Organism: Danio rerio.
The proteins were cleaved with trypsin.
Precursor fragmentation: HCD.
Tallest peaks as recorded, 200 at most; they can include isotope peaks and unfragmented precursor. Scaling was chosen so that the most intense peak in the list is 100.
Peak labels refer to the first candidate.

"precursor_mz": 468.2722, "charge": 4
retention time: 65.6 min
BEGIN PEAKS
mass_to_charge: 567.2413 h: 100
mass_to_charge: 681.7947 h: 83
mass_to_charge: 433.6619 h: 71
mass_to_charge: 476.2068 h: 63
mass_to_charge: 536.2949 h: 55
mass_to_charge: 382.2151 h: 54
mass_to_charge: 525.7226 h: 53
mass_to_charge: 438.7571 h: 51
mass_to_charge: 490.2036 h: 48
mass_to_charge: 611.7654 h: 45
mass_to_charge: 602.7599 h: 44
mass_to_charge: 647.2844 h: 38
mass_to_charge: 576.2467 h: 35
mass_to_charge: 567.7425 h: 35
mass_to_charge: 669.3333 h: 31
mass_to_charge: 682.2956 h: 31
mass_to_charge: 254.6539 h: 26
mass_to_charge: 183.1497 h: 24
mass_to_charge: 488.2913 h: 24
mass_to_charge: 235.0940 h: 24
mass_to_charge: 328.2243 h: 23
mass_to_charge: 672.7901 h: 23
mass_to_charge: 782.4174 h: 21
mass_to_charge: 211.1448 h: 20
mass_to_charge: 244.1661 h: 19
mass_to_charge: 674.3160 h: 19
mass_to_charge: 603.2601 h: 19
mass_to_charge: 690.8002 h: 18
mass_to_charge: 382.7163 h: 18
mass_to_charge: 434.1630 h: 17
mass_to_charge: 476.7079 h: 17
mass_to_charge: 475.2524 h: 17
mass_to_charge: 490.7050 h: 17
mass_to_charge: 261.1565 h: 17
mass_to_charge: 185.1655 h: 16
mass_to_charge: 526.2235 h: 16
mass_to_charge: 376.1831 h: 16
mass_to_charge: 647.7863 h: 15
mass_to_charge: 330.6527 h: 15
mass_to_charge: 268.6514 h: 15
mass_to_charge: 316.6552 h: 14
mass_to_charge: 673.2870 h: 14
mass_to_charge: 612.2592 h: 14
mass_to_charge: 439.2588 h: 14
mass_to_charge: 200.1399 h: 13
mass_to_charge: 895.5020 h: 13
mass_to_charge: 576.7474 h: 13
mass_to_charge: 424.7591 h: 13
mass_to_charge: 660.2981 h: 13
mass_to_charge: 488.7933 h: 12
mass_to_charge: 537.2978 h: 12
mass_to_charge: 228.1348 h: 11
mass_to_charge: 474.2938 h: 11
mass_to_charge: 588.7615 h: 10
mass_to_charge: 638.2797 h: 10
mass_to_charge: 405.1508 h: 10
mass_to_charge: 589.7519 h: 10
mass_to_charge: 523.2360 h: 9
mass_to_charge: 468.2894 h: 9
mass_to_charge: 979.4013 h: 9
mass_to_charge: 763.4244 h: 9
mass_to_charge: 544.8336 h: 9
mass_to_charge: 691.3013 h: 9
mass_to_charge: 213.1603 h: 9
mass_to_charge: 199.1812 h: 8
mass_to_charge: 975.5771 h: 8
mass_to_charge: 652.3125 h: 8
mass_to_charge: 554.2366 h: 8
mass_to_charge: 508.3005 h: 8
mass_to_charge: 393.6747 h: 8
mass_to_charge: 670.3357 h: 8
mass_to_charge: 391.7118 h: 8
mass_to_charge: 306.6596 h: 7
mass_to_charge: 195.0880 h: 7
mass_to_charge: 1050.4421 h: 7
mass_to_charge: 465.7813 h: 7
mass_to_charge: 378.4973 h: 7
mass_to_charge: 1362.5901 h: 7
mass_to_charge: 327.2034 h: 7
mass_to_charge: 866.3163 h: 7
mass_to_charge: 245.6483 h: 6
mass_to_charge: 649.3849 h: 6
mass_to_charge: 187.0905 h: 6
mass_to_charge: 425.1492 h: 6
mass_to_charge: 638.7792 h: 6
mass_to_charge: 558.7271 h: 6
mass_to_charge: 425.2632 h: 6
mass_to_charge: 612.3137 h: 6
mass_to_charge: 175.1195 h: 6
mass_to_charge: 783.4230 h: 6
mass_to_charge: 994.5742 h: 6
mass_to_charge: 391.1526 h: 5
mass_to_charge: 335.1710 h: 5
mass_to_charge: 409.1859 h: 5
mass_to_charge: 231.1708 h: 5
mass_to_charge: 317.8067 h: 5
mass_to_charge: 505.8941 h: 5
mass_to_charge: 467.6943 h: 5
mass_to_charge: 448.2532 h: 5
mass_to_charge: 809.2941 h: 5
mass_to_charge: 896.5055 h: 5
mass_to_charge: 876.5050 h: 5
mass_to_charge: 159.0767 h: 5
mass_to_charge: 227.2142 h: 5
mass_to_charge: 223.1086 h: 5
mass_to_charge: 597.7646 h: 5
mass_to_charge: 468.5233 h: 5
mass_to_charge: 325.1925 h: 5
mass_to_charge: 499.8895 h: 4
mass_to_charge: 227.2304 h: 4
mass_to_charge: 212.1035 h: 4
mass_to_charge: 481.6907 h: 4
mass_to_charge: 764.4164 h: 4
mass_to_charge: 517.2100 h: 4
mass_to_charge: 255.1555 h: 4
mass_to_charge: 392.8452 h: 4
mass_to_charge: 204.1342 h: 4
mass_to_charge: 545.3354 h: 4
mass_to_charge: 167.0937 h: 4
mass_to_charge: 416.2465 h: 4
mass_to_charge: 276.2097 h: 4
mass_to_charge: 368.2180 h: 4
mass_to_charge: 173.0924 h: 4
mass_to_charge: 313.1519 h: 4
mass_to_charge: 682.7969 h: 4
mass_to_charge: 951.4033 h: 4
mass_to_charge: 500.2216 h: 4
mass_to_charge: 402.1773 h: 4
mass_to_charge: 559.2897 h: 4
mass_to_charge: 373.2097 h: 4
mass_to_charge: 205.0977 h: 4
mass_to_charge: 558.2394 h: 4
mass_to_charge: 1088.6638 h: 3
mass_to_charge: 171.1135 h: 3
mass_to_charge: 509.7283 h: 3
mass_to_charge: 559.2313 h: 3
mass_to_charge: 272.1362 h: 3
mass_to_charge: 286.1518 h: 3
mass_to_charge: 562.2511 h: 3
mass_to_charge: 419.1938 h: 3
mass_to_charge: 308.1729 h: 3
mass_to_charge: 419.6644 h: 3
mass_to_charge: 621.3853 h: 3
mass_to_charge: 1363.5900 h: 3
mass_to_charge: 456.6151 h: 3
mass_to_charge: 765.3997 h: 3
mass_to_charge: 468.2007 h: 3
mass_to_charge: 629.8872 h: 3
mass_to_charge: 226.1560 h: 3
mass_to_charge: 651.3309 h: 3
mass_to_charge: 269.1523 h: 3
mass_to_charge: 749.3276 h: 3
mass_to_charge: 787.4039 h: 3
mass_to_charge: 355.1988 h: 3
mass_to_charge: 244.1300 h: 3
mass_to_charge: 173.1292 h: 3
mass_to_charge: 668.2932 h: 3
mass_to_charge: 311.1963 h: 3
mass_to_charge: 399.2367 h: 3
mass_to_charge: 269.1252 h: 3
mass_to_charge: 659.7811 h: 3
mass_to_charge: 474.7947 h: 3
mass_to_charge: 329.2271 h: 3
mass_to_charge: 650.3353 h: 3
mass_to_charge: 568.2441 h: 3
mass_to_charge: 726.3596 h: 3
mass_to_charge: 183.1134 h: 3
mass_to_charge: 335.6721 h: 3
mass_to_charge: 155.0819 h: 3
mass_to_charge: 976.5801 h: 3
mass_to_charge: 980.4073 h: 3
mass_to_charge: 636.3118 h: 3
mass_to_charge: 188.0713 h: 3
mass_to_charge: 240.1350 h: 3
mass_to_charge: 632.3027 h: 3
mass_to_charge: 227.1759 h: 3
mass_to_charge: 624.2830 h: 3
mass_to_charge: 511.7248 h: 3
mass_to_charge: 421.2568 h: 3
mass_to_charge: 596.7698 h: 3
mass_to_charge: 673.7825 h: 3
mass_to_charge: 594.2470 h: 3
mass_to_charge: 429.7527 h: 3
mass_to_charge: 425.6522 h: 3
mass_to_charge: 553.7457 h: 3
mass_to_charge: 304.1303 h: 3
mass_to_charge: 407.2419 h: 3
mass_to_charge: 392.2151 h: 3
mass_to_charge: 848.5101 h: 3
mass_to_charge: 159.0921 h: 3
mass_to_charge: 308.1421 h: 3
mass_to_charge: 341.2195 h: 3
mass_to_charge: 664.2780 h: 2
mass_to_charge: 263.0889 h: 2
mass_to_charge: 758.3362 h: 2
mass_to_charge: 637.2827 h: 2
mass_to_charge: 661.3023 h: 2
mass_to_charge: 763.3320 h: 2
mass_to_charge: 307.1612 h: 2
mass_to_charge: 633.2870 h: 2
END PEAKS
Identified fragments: y2+ (204.1342) | y3+ (261.1565) | y4+ (376.1831) | y5+ (475.2524) | y6+ (612.3137) | y6++ (306.6596) | y7+ (669.3333) | y7++ (335.1710) | y8+ (782.4174) | y8++ (391.7118) | y9+ (895.5020) | y9++ (448.2532) | y10+ (994.5742) | b2+ (286.1518) | b3+ (399.2367) | b4+ (536.2949) | b4++ (268.6514) | b5+ (649.3849) | b5++ (325.1925) | b6+ (763.4244) | b6++ (382.2151) | b7+ (876.5050) | b7++ (438.7571) | b8+ (975.5771) | b8++ (488.2913) | b9+ (1088.6638) | b9++ (544.8336) | b11++ (629.8872) | y3-NH3+ (244.1300) | y7-NH3+ (652.3125) | b2-NH3+ (269.1252) | b6-H2O++ (373.2097) | b7-H2O++ (429.7527) | a4+ (508.3005) | a5+ (621.3853) | a7+ (848.5101) | int IGH (308.1729) | int NLV (327.2034) | int INL (341.2195) | int IGHV (407.2419) | int GHVD (409.1859) | int IIGH (421.2568) | b4++ isotope (269.1523) | y6++ isotope (307.1612) | y7++ isotope (335.6721) | b6++ isotope (382.7163) | y8++ isotope (392.2151) | b7++ isotope (439.2588) | b8++ isotope (488.7933) | b4+ isotope (537.2978) | b9++ isotope (545.3354) | y7+ isotope (670.3357) | y8+ isotope (783.4230) | y9+ isotope (896.5055) | b8+ isotope (976.5801)
Peptide candidates:
#1 ERIHINLVIIGHVDGGK 0.99
Mods: none; Molecular formula: C83H140N26O23; Monoisotopic mass: 1869.0585 Da; Error: +0.7 ppm; Bonds covered: 14 of 16; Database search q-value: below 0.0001; Protein: Elongation factor 1-alpha (eef1a1l3, Q7ZWA1); Taxon: Danio rerio